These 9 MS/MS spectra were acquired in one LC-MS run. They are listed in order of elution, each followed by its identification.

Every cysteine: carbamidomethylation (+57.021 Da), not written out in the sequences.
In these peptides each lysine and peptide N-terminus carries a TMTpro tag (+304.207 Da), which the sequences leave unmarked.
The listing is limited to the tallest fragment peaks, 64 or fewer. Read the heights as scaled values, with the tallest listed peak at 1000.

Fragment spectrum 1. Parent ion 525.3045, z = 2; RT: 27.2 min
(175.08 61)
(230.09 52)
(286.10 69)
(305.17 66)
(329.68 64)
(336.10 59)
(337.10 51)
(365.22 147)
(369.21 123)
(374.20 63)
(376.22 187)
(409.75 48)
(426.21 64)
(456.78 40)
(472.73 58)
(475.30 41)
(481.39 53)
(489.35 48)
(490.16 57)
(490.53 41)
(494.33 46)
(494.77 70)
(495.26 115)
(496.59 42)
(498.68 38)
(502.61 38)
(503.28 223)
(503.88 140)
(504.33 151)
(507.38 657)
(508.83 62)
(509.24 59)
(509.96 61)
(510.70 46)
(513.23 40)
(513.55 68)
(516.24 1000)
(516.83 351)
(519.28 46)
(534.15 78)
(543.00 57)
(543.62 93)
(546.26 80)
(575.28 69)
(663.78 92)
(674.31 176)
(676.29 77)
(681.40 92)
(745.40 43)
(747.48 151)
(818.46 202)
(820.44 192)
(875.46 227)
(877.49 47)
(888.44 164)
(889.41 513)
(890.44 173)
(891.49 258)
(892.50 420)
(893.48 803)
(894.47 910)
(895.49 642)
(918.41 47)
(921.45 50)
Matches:
  AQATAAGR [0.99]
Modified residues: only the fixed ones
Assigned peaks:
y1	175.08
y4	374.20
y5	475.30
y6	546.26
y7	674.31
b1	376.22
b2	504.33
b3	575.28
b4	676.29
b5	747.48
b6	818.46
b7	875.46
y3-NH3	286.10
parent-H2O++	516.24

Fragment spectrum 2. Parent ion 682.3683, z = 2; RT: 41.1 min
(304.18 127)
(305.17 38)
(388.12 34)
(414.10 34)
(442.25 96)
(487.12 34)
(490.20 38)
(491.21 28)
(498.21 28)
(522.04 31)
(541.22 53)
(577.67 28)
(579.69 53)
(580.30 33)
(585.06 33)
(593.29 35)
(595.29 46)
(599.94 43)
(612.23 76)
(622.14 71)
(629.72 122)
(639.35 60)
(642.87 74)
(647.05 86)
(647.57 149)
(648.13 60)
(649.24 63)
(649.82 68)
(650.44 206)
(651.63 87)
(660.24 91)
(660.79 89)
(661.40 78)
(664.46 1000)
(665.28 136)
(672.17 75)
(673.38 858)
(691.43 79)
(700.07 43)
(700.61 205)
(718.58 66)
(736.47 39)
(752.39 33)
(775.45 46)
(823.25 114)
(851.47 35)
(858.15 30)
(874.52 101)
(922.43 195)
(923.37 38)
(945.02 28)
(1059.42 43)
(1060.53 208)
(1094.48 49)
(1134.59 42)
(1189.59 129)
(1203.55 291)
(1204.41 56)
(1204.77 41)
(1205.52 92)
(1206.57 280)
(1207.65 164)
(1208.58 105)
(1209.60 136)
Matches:
  HVAYVGEER [0.99]
Modified residues: only the fixed ones
Assigned peaks:
y2	304.18
y4	490.20
y6	752.39
y7	823.25
y8	922.43
b1	442.25
b2	541.22
b3	612.23
b4	775.45
b5	874.52
b7	1060.53
b8	1189.59
parent-H2O++	673.38
y8 M+1	923.37

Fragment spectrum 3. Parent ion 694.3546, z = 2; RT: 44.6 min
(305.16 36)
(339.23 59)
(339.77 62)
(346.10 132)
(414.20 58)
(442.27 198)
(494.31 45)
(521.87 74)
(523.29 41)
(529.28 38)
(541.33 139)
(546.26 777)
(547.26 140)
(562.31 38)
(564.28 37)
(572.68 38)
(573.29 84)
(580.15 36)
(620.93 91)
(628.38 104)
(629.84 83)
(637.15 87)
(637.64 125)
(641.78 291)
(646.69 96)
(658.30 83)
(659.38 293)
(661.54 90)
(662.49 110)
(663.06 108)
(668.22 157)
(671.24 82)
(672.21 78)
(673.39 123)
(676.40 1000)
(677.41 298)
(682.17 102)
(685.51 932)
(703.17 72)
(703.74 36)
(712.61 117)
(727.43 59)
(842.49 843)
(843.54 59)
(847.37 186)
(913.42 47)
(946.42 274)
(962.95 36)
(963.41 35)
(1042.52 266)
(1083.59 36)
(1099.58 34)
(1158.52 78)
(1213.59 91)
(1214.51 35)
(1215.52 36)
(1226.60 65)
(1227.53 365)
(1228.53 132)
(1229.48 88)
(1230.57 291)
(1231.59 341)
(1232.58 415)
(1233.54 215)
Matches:
  HVWDAEGNR [0.99]
Modified residues: only the fixed ones
Assigned peaks:
y3	346.10
y5	546.26
y7	847.37
y8	946.42
b1	442.27
b2	541.33
b3	727.43
b4	842.49
b5	913.42
b6	1042.52
b7	1099.58
b8	1213.59
y5-NH3	529.28
b2-H2O	523.29
a1	414.20
parent-H2O++	685.51
y5 M+1	547.26
b4 M+1	843.54
b8 M+1	1214.51

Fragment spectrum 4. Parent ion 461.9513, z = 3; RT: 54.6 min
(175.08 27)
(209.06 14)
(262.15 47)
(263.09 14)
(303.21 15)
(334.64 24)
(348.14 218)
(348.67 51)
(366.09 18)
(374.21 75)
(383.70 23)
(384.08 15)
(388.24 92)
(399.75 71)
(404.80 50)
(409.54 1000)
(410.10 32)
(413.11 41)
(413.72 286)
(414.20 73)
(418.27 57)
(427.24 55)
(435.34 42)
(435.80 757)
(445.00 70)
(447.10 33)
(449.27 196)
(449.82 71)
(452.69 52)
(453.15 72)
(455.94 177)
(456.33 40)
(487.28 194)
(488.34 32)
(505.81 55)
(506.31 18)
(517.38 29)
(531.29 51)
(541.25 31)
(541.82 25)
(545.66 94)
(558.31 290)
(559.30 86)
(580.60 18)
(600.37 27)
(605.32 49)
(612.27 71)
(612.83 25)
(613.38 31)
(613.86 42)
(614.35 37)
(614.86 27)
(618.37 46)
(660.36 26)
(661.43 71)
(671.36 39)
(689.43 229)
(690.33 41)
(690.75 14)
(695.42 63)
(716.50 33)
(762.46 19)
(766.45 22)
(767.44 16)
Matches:
  VLTAHALAQR [0.99]
Modified residues: only the fixed ones
Assigned peaks:
y1	175.08
y3	374.21
y4	487.28
y5	558.31
y6	695.42
y6++	348.14
y7	766.45
y7++	383.70
b2	517.38
b3	618.37
b4	689.43
b5++	413.72
b6++	449.27
b7++	505.81
b9++	605.32
b3-H2O	600.37
parent-H2O+++	455.94
y4 M+1	488.34
y5 M+1	559.30
b4 M+1	690.33

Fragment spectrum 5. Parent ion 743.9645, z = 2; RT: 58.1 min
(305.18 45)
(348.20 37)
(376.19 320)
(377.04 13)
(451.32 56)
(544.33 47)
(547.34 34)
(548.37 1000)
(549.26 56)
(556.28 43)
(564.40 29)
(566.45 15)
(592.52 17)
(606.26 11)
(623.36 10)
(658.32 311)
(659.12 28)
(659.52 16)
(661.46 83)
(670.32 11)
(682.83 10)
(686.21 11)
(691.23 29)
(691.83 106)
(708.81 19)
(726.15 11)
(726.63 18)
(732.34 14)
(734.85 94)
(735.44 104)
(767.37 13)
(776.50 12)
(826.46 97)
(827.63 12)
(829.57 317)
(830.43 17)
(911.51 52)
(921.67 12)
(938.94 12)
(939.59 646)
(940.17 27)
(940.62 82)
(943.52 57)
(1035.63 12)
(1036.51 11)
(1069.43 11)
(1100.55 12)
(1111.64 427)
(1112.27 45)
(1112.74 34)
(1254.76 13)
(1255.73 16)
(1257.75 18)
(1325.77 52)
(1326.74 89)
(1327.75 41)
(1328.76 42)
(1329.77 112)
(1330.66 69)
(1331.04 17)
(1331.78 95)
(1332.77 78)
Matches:
  APANPALPK [0.99]
Modified residues: only the fixed ones
Assigned peaks:
y1	451.32
y2	548.37
y3	661.46
y5	829.57
y6	943.52
y8	1111.64
y8++	556.28
b1	376.19
b3	544.33
b4	658.32
b6	826.46
b7	939.59
a1	348.20
a7	911.51
parent-H2O++	734.85
b1 M+1	377.04
y2 M+1	549.26
b6 M+1	827.63
y5 M+1	830.43

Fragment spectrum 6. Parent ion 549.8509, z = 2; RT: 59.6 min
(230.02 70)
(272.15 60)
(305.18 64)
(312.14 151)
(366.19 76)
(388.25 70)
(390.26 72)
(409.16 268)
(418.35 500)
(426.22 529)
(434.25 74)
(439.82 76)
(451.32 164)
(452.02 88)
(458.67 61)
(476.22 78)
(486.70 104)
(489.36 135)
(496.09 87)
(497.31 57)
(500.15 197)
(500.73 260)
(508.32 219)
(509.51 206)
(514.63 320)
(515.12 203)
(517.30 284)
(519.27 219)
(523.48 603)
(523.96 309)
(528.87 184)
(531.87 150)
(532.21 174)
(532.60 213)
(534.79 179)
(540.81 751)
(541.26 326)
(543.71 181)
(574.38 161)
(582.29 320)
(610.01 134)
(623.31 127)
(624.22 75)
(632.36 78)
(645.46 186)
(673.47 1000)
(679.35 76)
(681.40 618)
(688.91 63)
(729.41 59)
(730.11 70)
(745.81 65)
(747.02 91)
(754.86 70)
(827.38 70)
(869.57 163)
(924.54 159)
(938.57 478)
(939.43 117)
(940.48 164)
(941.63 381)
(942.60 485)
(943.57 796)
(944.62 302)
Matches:
  LVGVPPGR [0.99]
Modified residues: only the fixed ones
Assigned peaks:
y4	426.22
y6	582.29
y7	681.40
b1	418.35
b2	517.30
b3	574.38
b4	673.47
b7	924.54
y3-NH3	312.14
y4-NH3	409.16
y5-NH3	508.32
a1	390.26
a2	489.36
a4	645.46
parent-H2O++	540.81

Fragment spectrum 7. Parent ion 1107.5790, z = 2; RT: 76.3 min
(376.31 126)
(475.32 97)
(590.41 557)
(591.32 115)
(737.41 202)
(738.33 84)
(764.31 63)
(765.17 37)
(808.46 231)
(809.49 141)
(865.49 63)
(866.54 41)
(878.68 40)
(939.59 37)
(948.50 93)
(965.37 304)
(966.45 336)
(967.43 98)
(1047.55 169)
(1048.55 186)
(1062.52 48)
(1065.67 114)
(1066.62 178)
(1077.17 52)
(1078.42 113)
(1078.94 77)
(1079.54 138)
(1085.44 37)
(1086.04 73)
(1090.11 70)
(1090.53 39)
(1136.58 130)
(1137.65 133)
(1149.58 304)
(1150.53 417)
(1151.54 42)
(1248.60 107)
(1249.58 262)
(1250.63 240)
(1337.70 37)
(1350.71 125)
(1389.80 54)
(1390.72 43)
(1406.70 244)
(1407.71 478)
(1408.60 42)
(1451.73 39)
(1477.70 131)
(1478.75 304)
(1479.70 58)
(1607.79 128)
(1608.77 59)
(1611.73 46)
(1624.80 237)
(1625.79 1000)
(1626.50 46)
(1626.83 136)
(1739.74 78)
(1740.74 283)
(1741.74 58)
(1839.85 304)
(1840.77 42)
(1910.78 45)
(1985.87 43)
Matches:
  AVDFAGTVALSNCSGSVVR [0.99]
Modified residues: only the fixed ones
Assigned peaks:
y7	764.31
y9	965.37
y10	1078.42
y11	1149.58
y12	1248.60
y14	1406.70
y15	1477.70
y16	1624.80
y17	1739.74
b1	376.31
b2	475.32
b3	590.41
b4	737.41
b5	808.46
b6	865.49
b7	966.45
b8	1065.67
b9	1136.58
b10	1249.58
y14-NH3	1389.80
y16-NH3	1607.79
b7-H2O	948.50
b8-H2O	1047.55
b8-NH3	1048.55
b3 M+1	591.32
b4 M+1	738.33
y7 M+1	765.17
b5 M+1	809.49
b6 M+1	866.54
b7 M+1	967.43
b10 M+1	1250.63
y14-NH3 M+1	1390.72
y16-NH3 M+1	1608.77

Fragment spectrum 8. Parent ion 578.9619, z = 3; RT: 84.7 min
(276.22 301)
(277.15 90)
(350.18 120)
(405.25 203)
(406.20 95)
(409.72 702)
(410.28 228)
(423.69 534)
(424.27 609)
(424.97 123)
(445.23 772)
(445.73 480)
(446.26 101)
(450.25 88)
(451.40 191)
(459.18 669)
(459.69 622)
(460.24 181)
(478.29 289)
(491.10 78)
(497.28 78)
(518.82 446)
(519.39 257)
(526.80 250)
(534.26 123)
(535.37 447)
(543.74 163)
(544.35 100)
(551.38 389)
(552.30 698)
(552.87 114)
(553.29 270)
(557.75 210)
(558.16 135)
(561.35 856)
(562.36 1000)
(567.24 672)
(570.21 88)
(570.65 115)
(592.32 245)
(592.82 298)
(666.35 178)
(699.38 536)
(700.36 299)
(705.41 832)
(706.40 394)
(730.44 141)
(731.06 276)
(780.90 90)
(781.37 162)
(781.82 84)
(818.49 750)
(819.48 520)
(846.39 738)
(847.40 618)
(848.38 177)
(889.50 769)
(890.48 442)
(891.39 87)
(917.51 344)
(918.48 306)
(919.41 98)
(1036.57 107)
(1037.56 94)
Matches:
  IDDGLAFM[Oxidation]FETR [0.99]
Modified residues: oxidation on M8
Assigned peaks:
y2	276.22
y3	405.25
y4	552.30
y5	699.38
y5++	350.18
y6	846.39
y6++	423.69
y7	917.51
y7++	459.18
y9++	544.35
b4	705.41
b5	818.49
b6	889.50
b6++	445.23
b7	1036.57
b7++	518.82
b8++	592.32
b10++	730.44
b11++	781.37
y4-H2O	534.26
y7-H2O++	450.25
y5 M+1	700.36
b4 M+1	706.40
b6 M+1	890.48

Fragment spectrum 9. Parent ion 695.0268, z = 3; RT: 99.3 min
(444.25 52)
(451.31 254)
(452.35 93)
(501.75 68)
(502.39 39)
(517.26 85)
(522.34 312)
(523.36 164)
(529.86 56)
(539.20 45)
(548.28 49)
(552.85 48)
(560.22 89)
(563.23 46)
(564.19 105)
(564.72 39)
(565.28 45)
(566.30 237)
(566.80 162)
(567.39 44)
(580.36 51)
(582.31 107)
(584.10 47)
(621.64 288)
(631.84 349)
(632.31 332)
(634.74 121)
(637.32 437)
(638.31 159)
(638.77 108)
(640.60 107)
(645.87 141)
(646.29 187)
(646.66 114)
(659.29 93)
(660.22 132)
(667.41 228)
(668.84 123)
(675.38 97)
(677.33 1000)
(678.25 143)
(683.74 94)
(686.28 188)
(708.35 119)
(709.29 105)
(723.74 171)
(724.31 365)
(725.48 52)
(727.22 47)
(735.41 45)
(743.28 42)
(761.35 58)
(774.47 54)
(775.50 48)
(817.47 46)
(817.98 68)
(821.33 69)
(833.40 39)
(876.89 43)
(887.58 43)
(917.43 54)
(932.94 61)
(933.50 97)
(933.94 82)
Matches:
  AADVILDEMLADPSYR [0.90]
Modified residues: only the fixed ones
Assigned peaks:
y4	522.34
y5	637.32
y6	708.35
b5	774.47
b6	887.58
b8++	566.30
b9++	631.84
b11++	724.31
y5 M+1	638.31

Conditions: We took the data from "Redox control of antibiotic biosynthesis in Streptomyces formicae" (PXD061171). This one is from Streptomyces formicae. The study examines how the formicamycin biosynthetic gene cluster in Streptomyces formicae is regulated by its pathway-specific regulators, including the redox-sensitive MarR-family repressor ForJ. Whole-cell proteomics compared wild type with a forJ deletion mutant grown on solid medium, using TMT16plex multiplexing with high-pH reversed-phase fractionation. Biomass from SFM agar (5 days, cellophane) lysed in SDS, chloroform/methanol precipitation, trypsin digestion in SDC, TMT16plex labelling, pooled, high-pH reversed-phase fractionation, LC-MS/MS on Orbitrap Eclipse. Proteins were proteolysed with trypsin. Instrument: Orbitrap Eclipse; fragmentation: CID. Expect fragment mass errors of up to 0.5 m/z.